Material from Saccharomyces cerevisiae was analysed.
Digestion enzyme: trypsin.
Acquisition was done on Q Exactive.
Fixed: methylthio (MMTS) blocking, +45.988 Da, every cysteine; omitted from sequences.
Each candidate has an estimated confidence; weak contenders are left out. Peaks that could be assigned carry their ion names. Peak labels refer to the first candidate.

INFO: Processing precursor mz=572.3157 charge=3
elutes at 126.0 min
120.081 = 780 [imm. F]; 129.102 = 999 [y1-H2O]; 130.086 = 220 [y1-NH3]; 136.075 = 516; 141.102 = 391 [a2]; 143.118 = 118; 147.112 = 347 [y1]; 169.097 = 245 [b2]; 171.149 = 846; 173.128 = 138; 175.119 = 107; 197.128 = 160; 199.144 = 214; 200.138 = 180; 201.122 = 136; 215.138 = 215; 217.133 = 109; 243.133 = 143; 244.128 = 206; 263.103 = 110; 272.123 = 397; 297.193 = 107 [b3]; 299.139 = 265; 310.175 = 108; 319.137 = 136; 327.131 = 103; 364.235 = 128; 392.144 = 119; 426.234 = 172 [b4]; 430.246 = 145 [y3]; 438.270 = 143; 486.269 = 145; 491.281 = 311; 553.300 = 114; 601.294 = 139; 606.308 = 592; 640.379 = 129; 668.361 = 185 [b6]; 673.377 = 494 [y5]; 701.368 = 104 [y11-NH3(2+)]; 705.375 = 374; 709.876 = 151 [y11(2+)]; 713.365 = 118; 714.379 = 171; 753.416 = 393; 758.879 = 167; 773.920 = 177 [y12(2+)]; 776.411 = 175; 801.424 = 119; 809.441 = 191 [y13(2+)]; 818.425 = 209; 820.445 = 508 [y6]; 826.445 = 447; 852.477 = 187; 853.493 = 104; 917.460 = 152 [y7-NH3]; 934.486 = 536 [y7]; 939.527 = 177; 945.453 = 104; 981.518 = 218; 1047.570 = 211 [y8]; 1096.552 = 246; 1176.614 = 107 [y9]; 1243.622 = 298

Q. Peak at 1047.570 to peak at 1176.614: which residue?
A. The spacing comes out at 129.044. That corresponds to glutamate (E), residue mass 129.043.

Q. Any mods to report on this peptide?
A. The answer is no.

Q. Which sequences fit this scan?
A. PAKELELNFSRPWK
How sure: very high, 99%
Also possible: none close

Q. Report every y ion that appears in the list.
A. y1, y3, y5, y6, y7, y8, y9, y11, y12 and y13.